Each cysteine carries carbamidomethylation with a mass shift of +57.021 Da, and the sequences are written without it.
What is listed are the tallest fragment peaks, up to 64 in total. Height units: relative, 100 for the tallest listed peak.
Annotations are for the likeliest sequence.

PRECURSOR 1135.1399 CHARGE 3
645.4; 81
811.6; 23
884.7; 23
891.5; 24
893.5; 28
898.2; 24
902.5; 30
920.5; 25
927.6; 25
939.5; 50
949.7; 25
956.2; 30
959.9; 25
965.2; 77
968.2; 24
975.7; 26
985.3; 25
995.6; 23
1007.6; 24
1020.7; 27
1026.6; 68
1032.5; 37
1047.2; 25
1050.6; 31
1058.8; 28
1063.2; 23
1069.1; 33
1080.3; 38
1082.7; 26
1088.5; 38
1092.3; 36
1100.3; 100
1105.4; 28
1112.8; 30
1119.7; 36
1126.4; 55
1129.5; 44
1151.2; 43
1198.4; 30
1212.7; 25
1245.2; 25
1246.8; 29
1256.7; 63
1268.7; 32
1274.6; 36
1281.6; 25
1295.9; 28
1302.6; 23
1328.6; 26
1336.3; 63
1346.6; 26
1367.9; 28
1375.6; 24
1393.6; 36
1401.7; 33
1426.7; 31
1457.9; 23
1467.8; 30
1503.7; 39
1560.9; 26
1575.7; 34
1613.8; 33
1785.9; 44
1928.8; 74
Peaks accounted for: 645.4 [y5]; 891.5 [y22+++]; 893.5 [y15++ or b7]; 920.5 [y7]; 1032.5 [b18-H2O++ or y8-NH3]; 1129.5 [precursor-H2O+++]; 1151.2 [y19++]; 1336.3 [y22++]; 1401.7 [y23++]; 1613.8 [y13]; 1785.9 [y15]
Suggested sequence: ACNQQMCPINCQLGDFGSWSECDPCIKK
Est. probability: 0.90
Alternative assignments: none found
Formula: C139H215N41O47S6
Calculated monoisotopic mass: 3402.4018 Da
Precursor error: -1.2 ppm
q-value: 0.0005
Source protein: Complement component C6 (C6, A0ABM5FU14)
Species: Pogona vitticeps
Neutral mass: 3402.398 Da

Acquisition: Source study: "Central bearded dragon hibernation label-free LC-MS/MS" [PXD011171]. Sample from Pogona vitticeps. Digestion protease: trypsin. Data were collected on Orbitrap Fusion Lumos. Fragment tolerance: 0.5 m/z.